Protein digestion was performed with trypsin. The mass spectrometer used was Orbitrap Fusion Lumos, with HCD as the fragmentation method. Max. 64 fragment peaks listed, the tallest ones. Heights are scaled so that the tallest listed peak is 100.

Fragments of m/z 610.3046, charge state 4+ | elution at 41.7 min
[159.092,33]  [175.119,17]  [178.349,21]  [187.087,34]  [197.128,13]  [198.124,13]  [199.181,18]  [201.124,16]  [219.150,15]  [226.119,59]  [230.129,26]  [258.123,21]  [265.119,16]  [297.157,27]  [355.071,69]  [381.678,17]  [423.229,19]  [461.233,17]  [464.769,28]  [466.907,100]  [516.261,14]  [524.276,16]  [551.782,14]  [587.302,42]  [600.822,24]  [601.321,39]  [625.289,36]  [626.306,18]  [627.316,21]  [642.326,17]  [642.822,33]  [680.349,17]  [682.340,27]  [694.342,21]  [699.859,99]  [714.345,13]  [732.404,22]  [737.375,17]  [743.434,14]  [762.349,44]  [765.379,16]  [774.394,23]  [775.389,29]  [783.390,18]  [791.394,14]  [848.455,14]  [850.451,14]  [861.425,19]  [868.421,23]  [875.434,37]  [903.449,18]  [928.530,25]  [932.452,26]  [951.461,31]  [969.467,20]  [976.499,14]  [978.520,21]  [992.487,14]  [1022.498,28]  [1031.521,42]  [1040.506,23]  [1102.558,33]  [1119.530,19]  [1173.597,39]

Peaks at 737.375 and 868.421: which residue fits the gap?
They sit 131.046 apart, and that matches methionine (M) (residue mass 131.040).

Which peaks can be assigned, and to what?
y3+ +FEK: 423.229
y5+ +SD: 625.289
y6+ +H: 762.349
y6++: 381.678
y7+ +I: 875.434
y9+ +GV: 1031.521
y9++: 516.261
y10+ +A: 1102.558
y10++: 551.782
y11+ +A: 1173.597
y11++: 587.302
y13++ +PQ: 699.859
y13+++: 466.907
y15+++ +TA: 524.276
b2+ +AW: 258.123
b6+: 680.349
b7+ +G: 737.375
b8+ +M: 868.421
b9+ +T: 969.467
b10+ +A: 1040.506
y12-H2O++: 642.326
y12-NH3++: 642.822
b9-H2O+: 951.461
b10-H2O+: 1022.498
a2+: 230.129
int(PQ-CO): 198.124
int(PQ): 226.119
int(APQ): 297.157
imm. W: 159.092

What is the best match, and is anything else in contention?
1. AWTIHAGMTAPQAAGVIHSDFEK, probability 0.99

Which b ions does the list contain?
b2, b6, b7, b8, b9 and b10.

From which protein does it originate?
Obg-like ATPase 1 (ENGD-2, F4I3J0), residues 350 to 372 (other genes whose proteins hold it: 1).

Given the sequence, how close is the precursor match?
Taking 610.3035 as the calculated m/z, the error equals +1.8 ppm.

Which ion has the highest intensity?
m/z: 466.907 | Ion: y13+++ | Description: the last 13 residues (PQAAGVIHSDFEK), charge 3+